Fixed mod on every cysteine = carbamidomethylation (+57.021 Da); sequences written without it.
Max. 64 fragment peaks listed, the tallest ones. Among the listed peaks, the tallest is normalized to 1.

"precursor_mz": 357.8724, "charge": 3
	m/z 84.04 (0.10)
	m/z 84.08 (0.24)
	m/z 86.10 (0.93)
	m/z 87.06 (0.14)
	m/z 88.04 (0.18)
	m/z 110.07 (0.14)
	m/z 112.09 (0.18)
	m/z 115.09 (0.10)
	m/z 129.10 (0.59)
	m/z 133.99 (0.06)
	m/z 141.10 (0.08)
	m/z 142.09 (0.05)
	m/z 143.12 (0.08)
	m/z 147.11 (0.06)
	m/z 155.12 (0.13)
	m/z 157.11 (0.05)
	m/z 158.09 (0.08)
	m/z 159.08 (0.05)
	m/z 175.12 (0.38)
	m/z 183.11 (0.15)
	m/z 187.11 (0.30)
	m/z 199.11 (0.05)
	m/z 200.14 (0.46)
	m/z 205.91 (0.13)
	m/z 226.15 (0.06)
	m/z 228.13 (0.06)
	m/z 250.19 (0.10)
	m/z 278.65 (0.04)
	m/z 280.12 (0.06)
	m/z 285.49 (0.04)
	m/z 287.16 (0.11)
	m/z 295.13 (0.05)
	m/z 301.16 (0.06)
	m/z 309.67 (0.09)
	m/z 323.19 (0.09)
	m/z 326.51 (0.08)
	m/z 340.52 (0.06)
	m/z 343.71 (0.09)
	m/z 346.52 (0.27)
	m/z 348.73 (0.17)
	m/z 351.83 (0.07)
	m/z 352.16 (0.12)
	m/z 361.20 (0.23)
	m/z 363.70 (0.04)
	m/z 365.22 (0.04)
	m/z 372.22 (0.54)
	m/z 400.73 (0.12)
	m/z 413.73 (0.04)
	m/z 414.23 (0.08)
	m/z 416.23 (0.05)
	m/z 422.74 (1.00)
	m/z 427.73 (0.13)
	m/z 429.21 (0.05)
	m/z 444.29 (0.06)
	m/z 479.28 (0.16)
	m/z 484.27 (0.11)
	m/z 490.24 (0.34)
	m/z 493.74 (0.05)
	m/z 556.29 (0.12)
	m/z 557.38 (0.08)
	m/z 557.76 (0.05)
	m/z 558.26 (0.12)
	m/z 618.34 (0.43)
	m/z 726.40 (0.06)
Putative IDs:
#1 NLTGLNQRR | 0.99
Modified residues: none | Formula: C43H78N18O14 | Calculated monoisotopic mass: 1070.5945 Da | Precursor mass error: +0.8 ppm | Share of listed intensity explained: 46% | Bond coverage: 6 of 8 | Observed mass: 1070.595 Da | Order taken from the database: N6-R8
Labelled peaks:
	m/z 84.04 (0.10) <imm. Q-NH3>
	m/z 84.08 (0.24) <n/a>
	m/z 86.10 (0.93) <imm. L/I>
	m/z 87.06 (0.14) <a1>
	m/z 88.04 (0.18) <n/a>
	m/z 110.07 (0.14) <n/a>
	m/z 112.09 (0.18) <imm. R-NH3>
	m/z 115.09 (0.10) <n/a>
	m/z 129.10 (0.59) <n/a>
	m/z 133.99 (0.06) <n/a>
	m/z 141.10 (0.08) <n/a>
	m/z 142.09 (0.05) <n/a>
	m/z 143.12 (0.08) <n/a>
	m/z 147.11 (0.06) <n/a>
	m/z 155.12 (0.13) <n/a>
	m/z 157.11 (0.05) <y1-H2O>
	m/z 158.09 (0.08) <y1-NH3>
	m/z 159.08 (0.05) <internal-TG>
	m/z 175.12 (0.38) <y1>
	m/z 183.11 (0.15) <n/a>
	m/z 187.11 (0.30) <n/a>
	m/z 199.11 (0.05) <n/a>
	m/z 200.14 (0.46) <a2>
	m/z 205.91 (0.13) <n/a>
	m/z 226.15 (0.06) <n/a>
	m/z 228.13 (0.06) <b2>
	m/z 250.19 (0.10) <n/a>
	m/z 278.65 (0.04) <y4-NH3++>
	m/z 280.12 (0.06) <n/a>
	m/z 285.49 (0.04) <n/a>
	m/z 287.16 (0.11) <y4++>
	m/z 295.13 (0.05) <n/a>
	m/z 301.16 (0.06) <n/a>
	m/z 309.67 (0.09) <n/a>
	m/z 323.19 (0.09) <n/a>
	m/z 326.51 (0.08) <n/a>
	m/z 340.52 (0.06) <n/a>
	m/z 343.71 (0.09) <y5++>
	m/z 346.52 (0.27) <n/a>
	m/z 348.73 (0.17) <n/a>
	m/z 351.83 (0.07) <n/a>
	m/z 352.16 (0.12) <n/a>
	m/z 361.20 (0.23) <n/a>
	m/z 363.70 (0.04) <y6-NH3++>
	m/z 365.22 (0.04) <n/a>
	m/z 372.22 (0.54) <y6++>
	m/z 400.73 (0.12) <n/a>
	m/z 413.73 (0.04) <y7-H2O++>
	m/z 414.23 (0.08) <y7-NH3++>
	m/z 416.23 (0.05) <n/a>
	m/z 422.74 (1.00) <y7++>
	m/z 427.73 (0.13) <n/a>
	m/z 429.21 (0.05) <n/a>
	m/z 444.29 (0.06) <n/a>
	m/z 479.28 (0.16) <y8++>
	m/z 484.27 (0.11) <n/a>
	m/z 490.24 (0.34) <n/a>
	m/z 493.74 (0.05) <n/a>
	m/z 556.29 (0.12) <y4-NH3>
	m/z 557.38 (0.08) <n/a>
	m/z 557.76 (0.05) <n/a>
	m/z 558.26 (0.12) <n/a>
	m/z 618.34 (0.43) <n/a>
	m/z 726.40 (0.06) <y6-NH3>

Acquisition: The study covers Homo sapiens and Mus musculus. Digestion protease: trypsin. What were the spectra measured on? Q Exactive.